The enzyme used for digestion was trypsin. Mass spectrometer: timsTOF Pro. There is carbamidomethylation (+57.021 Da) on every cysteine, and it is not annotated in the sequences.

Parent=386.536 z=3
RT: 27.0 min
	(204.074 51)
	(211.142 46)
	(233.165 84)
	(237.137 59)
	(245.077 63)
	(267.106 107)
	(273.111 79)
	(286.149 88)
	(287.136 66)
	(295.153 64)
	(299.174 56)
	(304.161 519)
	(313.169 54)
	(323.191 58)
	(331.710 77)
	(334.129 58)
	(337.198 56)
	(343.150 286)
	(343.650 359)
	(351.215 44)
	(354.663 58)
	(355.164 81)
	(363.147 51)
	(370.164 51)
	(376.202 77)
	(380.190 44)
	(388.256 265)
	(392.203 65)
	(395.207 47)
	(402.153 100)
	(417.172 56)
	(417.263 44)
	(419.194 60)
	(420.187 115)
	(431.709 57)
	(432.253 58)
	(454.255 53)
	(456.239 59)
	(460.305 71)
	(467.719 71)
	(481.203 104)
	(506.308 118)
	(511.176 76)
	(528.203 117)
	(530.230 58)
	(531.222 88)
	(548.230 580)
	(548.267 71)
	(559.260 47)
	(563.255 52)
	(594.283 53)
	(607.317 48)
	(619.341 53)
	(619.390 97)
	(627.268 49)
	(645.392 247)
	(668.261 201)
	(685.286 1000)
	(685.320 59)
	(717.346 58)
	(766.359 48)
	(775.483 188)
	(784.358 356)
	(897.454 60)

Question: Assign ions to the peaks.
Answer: y2 +ER 304.16 | y3 +D 419.19 | y4 +E 548.23 | y5 +H 685.29 | y5²⁺ 343.15 | y6 +V 784.36 | y7 +L 897.45 | y2-H2O 286.15 | y2-NH3 287.14 | y4-H2O 530.23 | y5-NH3 668.26 | y6-H2O 766.36 | a2 233.17 | int(ED) 245.08 | int(VHED) 481.20 | int(HEDE) 511.18

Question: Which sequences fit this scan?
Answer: IFLVHEDER (99%)

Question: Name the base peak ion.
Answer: The ion at m/z 685.286 is y5, corresponding to the last 5 residues (HEDER), charge 1+.

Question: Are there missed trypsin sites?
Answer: No, none.

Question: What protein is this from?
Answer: 3-methylmercaptopropionyl-CoA ligase (CCNA_01382, A0A0H3C6D9), residues 66 to 74.

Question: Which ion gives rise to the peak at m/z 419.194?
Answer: The peak at m/z 419.194 is y3: the last 3 residues (DER), charge 1+.